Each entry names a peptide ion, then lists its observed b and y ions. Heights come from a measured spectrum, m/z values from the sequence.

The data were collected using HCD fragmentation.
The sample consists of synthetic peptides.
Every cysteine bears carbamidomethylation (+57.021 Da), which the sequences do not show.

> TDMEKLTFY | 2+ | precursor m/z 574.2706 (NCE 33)
182.081 <100> y1
217.082 <59> b2
329.150 <26> y2
819.392 <25> b7
931.459 <24> y7
718.344 <21> b6
800.419 <21> y6
671.376 <12> y5
477.165 <11> b4
348.122 <8> b3
605.260 <7> b5
966.460 <6> b8

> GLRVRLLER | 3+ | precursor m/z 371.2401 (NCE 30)
393.253 <100> y6++
175.119 <94> y1
417.246 <81> y3
530.330 <71> y4
469.301 <55> b8++
291.695 <52> b5++
304.162 <52> y2
404.779 <29> b7++
327.214 <26> b3
171.113 <19> b2
343.719 <16> y5++
426.282 <10> b4
348.237 <6> b6++
164.111 <3> b3++
265.668 <3> y4++
471.304 <3> y7++

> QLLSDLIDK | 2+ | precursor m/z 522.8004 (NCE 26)
690.367 <100> y6
803.451 <73> y7
603.335 <28> y5
402.229 <27> y7++
262.140 <24> y2
488.308 <19> y4
242.150 <17> b2
147.113 <10> y1
375.224 <8> y3
355.234 <6> b3
916.535 <6> y8
345.687 <1> y6++
898.488 <1> b8

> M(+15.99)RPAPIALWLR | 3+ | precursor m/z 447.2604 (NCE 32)
472.234 <100> b4
658.404 <56> y5
474.282 <44> y3
587.366 <33> y4
285.147 <32> b5++
175.119 <21> y1
682.370 <19> b6
753.408 <15> b7
288.203 <13> y2
771.488 <8> y6
236.620 <4> b4++
294.187 <3> y4++
377.207 <3> b7++
201.102 <2> b3++
304.144 <2> b2
341.689 <2> b6++
866.492 <2> b8

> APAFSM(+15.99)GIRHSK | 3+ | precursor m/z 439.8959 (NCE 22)
575.295 <100> y10++
623.822 <27> y11++
539.777 <24> y9++
169.097 <16> b2
466.243 <12> y8++
240.134 <4> b3

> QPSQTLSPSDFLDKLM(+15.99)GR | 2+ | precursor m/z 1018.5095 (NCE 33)
1294.646 <100> y11
1381.678 <65> y12
313.151 <52> b3
620.355 <52> y5
175.119 <43> y1
995.534 <39> y8
647.827 <30> y11++
232.140 <22> y2
691.343 <22> y12++
735.382 <22> y6
1494.762 <22> y13
226.119 <17> b2
379.176 <17> y3
492.260 <17> y4
1110.561 <13> y9
1595.810 <13> y14
655.341 <9> b6
742.373 <9> b7
848.466 <9> y7
862.438 <9> y15++
905.954 <9> y16++
1197.593 <9> y10
542.257 <4> b5
798.409 <4> y14++
1301.637 <4> b12
1810.900 <4> y16